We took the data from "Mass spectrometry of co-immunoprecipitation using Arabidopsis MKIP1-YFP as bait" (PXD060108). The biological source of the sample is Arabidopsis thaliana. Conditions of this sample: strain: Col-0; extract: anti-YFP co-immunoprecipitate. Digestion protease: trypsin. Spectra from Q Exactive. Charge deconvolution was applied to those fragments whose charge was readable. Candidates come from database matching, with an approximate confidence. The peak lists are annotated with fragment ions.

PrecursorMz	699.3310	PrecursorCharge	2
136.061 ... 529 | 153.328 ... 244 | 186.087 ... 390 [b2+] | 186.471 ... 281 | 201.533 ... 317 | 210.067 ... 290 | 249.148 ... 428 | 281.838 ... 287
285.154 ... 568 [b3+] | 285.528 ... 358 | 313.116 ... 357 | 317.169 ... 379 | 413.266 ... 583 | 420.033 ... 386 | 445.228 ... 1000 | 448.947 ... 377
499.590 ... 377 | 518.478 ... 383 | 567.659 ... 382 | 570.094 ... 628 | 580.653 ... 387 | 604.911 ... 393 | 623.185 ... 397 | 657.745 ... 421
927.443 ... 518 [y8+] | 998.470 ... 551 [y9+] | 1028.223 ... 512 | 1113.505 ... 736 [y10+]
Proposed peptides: {"NAVDASYEQATTK": "90%"}
Modifications: none
Formula: C58H92N16O24
Mass error: +0.3 ppm
Measured neutral mass: 1396.647 Da